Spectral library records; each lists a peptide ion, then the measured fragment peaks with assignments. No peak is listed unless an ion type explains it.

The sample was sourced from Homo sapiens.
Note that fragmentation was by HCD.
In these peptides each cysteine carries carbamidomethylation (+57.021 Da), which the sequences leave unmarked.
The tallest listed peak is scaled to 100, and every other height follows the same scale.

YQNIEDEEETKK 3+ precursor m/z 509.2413
m/z 129.1029, intensità 15 (y1-H2O)
m/z 130.0868, intensità 3 (y1-NH3)
m/z 136.0762, intensità 100 (Y immonium)
m/z 147.1133, intensità 8 (y1)
m/z 200.1401, intensità 33 (internal NI-CO)
m/z 228.1351, intensità 11 (internal NI)
m/z 230.1509, intensità 7 (internal TK)
m/z 243.1095, intensità 4 (internal QN)
m/z 245.0777, intensità 6 (internal ED)
m/z 275.1035, intensità 11 (b2-NH3)
m/z 275.2080, intensità 5 (y2)
m/z 292.1300, intensità 27 (b2)
m/z 308.6697, intensità 4 (y5-H2O(2+))
m/z 339.1671, intensità 6 (internal NIE-H2O)
m/z 357.1777, intensità 3 (internal NIE)
m/z 373.1915, intensità 9 (y6-H2O(2+))
m/z 376.2563, intensità 10 (y3)
m/z 406.1732, intensità 13 (b3)
m/z 439.7105, intensità 3 (y7(2+))
m/z 487.2890, intensità 5 (y4-H2O)
m/z 491.2636, intensità 5 (a4)
m/z 495.2260, intensità 8 (y8-H2O(2+))
m/z 504.2327, intensità 8 (y8(2+))
m/z 505.2994, intensità 11 (y4)
m/z 519.2573, intensità 7 (b4)
m/z 560.7746, intensità 8 (y9(2+))
m/z 609.2817, intensità 5 (y10-NH3(2+))
m/z 616.3330, intensità 4 (y5-H2O)
m/z 617.7963, intensità 21 (y10(2+))
m/z 634.3430, intensità 13 (y5)
m/z 672.8198, intensità 9 (y11-H2O(2+))
m/z 673.3137, intensità 29 (y11-NH3(2+))
m/z 681.8258, intensità 3 (y11(2+))
m/z 682.3254, intensità 5 (y11(2+) M+1)
m/z 745.3755, intensità 4 (y6-H2O)
m/z 763.3909, intensità 10 (y6)
m/z 860.4030, intensità 5 (y7-H2O)
m/z 878.4129, intensità 24 (y7)
m/z 989.4456, intensità 10 (y8-H2O)
m/z 1007.4562, intensità 32 (y8)
Confidence in the match: very strong

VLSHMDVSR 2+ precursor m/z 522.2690
m/z 110.0722, intensità 11 (H immonium)
m/z 175.1198, intensità 12 (y1)
m/z 185.1654, intensità 59 (a2)
m/z 197.1036, intensità 9 (internal SH-CO)
m/z 213.1595, intensità 16 (b2)
m/z 225.0985, intensità 30 (internal SH)
m/z 361.2194, intensità 37 (y3)
m/z 372.6773, intensità 43 (y6(2+))
m/z 407.1843, intensità 9 (y7-H2O(2+))
m/z 416.1933, intensità 78 (y7(2+))
m/z 472.7354, intensità 32 (y8(2+))
m/z 476.2454, intensità 34 (y4)
m/z 607.2838, intensità 68 (y5)
m/z 744.3457, intensità 16 (y6)
m/z 831.3785, intensità 100 (y7)
Confidence in the match: very strong

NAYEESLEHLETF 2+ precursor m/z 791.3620
m/z 102.0555, intensità 4 (E immonium)
m/z 110.0719, intensità 25 (H immonium)
m/z 120.0814, intensità 13 (F immonium)
m/z 136.0763, intensità 100 (Y immonium)
m/z 158.0931, intensità 87 (a2)
m/z 166.0869, intensità 26 (y1)
m/z 186.0881, intensità 49 (b2)
m/z 207.1138, intensità 8 (internal AY-CO)
m/z 223.1559, intensità 5 (internal HL-CO)
m/z 231.0991, intensità 4 (internal ET)
m/z 235.1087, intensità 7 (internal AY)
m/z 243.1356, intensità 4 (internal LE)
m/z 249.0992, intensità 5 (internal EH-H2O)
m/z 249.1254, intensità 5 (y2-H2O)
m/z 251.1512, intensità 17 (internal HL)
m/z 265.1198, intensità 15 (internal YE-CO)
m/z 267.1101, intensità 12 (internal EH)
m/z 267.1353, intensità 26 (y2)
m/z 293.1148, intensità 20 (internal YE)
m/z 331.1418, intensità 7 (b3-H2O)
m/z 332.1260, intensità 14 (b3-NH3)
m/z 349.1523, intensità 43 (b3)
m/z 362.1832, intensità 11 (internal LEH-H2O)
m/z 380.1943, intensità 22 (internal LEH)
m/z 422.1572, intensità 4 (internal YEE)
m/z 467.2279, intensità 8 (internal SLEH)
m/z 481.2421, intensità 4 (internal HLET)
m/z 509.2378, intensità 8 (internal EHLE)
m/z 628.3105, intensità 6 (y5-H2O)
m/z 646.3229, intensità 19 (y5)
m/z 975.4854, intensità 7 (y8)
m/z 1073.4520, intensità 4 (b9)
m/z 1086.5233, intensità 4 (y9-H2O)
m/z 1215.5519, intensità 6 (y10-H2O)
m/z 1233.5762, intensità 5 (y10)
m/z 1315.5848, intensità 5 (b11)
m/z 1396.6263, intensità 5 (y11)
Confidence in the match: very strong

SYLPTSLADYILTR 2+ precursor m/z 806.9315
m/z 136.0754, intensità 42 (Y immonium)
m/z 171.1128, intensità 19 (internal PT-CO)
m/z 175.1193, intensità 9 (y1)
m/z 199.1080, intensità 9 (internal PT)
m/z 211.1446, intensità 5 (internal LP)
m/z 215.1388, intensità 10 (internal LT)
m/z 223.1073, intensità 50 (a2)
m/z 251.1028, intensità 57 (b2)
m/z 364.1837, intensità 7 (b3)
m/z 625.3392, intensità 29 (y11(2+))
m/z 665.3953, intensità 19 (y5)
m/z 780.4130, intensità 9 (y6)
m/z 833.4370, intensità 24 (b8)
m/z 851.4655, intensità 33 (y7)
m/z 964.5494, intensità 5 (y8)
m/z 1051.5842, intensità 30 (y9)
m/z 1134.6307, intensità 9 (y10-H2O)
m/z 1135.6141, intensità 6 (y10-NH3)
m/z 1152.6281, intensità 19 (y10)
m/z 1249.6768, intensità 100 (y11)
Confidence in the match: very strong